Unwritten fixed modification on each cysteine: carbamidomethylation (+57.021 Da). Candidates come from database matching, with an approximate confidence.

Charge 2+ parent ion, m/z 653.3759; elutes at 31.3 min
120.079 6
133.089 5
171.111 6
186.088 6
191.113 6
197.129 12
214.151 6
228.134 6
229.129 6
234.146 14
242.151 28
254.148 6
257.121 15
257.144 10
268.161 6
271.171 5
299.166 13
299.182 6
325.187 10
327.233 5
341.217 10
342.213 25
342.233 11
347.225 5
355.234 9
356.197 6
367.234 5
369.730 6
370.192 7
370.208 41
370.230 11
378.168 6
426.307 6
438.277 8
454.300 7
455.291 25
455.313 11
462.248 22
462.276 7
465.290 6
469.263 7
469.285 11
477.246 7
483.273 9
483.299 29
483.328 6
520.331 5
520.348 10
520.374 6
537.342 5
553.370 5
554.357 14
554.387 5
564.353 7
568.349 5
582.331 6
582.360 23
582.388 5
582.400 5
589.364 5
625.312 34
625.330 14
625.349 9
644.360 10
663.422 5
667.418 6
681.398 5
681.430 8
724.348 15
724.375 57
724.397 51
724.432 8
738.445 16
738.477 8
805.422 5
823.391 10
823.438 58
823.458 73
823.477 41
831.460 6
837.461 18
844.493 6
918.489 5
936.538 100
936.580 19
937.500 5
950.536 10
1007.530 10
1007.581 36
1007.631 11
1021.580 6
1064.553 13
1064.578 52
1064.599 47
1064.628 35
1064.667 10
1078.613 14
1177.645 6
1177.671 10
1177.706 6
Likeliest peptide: GALGALVVYDISK - confident
Modified residues: none; Error: +2.5 ppm; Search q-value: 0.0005
Marked peaks: y8+ = 936.54 | y7+ = 823.46 | y6+ = 724.40 | y10+ = 1064.60 | b5+ = 370.21 | y9+ = 1007.58 | y5+ = 625.31 | b6+ = 483.30 | b3+ = 242.15 | a5+ = 342.21 | b7+ = 582.36 | y4+ = 462.25 | y2+ = 234.15 | b4+ = 299.17 | int(GALV) = 341.22 | precursor-H2O++ = 644.36 | y11+ = 1177.67 | int(LGAL) = 355.23 | b8+ = 681.43 | b7-H2O+ = 564.35 | a3+ = 214.15 | b6-H2O+ = 465.29 | int(VYD) = 378.17 | b9+ = 844.49 | y3+ = 347.23 | b8-H2O+ = 663.42

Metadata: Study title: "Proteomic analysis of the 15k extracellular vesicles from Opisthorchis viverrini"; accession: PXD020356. The sample material stems from Opisthorchis viverrini. The study characterises the proteome of the larger extracellular vesicles (microvesicles pelleting at 15,000 g) released by the liver fluke Opisthorchis viverrini. Vesicles were split into surface-exposed peptides, luminal cargo and membrane-associated proteins, and each fraction was analysed by LC-MS/MS. Sample details: material: extracellular vesicles pelleting at 15,000 g (microvesicles); extract: EV cargo (luminal) proteins. The protein sample was treated with trypsin for digestion. Acquisition was done on TripleTOF 6600.